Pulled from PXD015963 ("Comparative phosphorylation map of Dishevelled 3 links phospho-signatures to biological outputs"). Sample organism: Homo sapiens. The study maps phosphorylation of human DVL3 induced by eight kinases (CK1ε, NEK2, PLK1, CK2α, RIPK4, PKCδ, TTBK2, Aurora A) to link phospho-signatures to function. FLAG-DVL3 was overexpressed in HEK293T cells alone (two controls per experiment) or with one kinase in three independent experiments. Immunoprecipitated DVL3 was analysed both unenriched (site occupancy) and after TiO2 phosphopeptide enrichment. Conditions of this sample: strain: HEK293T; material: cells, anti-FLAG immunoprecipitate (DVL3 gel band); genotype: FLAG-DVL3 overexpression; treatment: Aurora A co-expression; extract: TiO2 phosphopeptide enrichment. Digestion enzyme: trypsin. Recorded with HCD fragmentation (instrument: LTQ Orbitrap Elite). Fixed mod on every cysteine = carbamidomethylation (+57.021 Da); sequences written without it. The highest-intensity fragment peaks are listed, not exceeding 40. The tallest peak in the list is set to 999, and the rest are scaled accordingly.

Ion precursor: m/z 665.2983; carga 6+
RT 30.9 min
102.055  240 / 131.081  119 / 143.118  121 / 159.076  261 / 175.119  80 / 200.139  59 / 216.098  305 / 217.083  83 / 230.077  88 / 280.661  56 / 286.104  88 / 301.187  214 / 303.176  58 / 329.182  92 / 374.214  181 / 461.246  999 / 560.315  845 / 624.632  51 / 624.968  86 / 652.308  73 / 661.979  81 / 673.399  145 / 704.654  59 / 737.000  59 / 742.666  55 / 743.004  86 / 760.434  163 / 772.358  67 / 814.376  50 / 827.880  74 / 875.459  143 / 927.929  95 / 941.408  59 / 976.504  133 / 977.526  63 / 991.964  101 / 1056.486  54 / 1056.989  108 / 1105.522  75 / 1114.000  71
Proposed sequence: TGGIGDS(+79.97)RPPSFHPHAGGGSQENLDNDTETDSLVSAQR
ID confidence: 30%
Could also be: TGGIGDSRPPS(+79.97)FHPHAGGGSQENLDNDTETDSLVSAQR - 30%; TGGIGDSRPPSFHPHAGGGS(+79.97)QENLDNDTETDSLVSAQR - 30%
Same sequence; the site is what is uncertain.
Source protein: Segment polarity protein dishevelled homolog DVL-3 (DVL3, Q92997) | Measured neutral mass: 3985.746 Da
Fragment ions for the leading candidate:
175.119  y1 +R
303.176  y2 +Q
374.214  y3 +A
461.246  y4 +S
560.315  y5 +V
280.661  y5++
673.399  y6 +L
760.434  y7 +S
875.459  y8 +D
976.504  y9 +T
159.076  b2 +TG
216.098  b3 +G
329.182  b4 +I
652.308  y12-H2O++
927.929  b20-H3PO4++
991.964  b21-H3PO4++
1056.486  b22-H3PO4++
131.081  a2
301.187  a4
217.083  internal DT
230.077  internal DN
102.055  E immonium
1056.989  b22-H3PO4++ isotope